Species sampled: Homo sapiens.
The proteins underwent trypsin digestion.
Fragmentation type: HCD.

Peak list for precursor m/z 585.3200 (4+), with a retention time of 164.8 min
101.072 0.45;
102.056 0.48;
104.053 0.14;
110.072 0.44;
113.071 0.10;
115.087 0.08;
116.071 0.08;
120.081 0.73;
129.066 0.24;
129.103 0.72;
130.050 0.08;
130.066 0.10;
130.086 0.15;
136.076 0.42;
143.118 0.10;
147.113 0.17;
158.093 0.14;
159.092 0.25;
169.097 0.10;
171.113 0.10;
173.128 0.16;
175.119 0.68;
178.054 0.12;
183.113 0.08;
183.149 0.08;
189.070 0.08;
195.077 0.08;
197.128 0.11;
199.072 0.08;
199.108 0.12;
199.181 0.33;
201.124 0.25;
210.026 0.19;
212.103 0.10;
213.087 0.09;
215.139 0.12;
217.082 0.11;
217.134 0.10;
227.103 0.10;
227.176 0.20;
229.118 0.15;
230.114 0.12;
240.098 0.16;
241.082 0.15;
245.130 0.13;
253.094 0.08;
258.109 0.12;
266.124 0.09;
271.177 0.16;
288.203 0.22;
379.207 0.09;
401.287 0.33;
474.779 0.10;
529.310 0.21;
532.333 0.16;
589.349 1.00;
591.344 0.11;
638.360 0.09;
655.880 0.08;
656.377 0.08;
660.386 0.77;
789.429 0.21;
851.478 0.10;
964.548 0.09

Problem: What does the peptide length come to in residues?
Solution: It has 20 residues.

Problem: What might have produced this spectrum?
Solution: FPHDKLLLLDTQQEAGMLLR, firm

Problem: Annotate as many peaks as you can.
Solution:
y5	589.349
y6	660.386
imm(F)	120.081
y1	175.119
imm(E)	102.056
imm(Q)	101.072
imm(H)	110.072
internal-LL-CO	199.181
y3	401.287
internal-LD-CO	201.124
internal-AG	129.066
y2	288.203
y7	789.429
internal-LL	227.176
y4	532.333
internal-QE-H2O	240.098
y2-NH3	271.177
internal-LD	229.118
y1-NH3	158.093
imm(M)	104.053
b2	245.130
internal-TQ	230.114
internal-QE	258.109
internal-DT	217.082
b7	851.478
internal-TQ-H2O	212.103
a2	217.134
b11-H2O++	638.360
internal-HD	253.094
internal-GM	189.070
internal-DT-H2O	199.072

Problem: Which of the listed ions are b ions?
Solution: b2 and b7.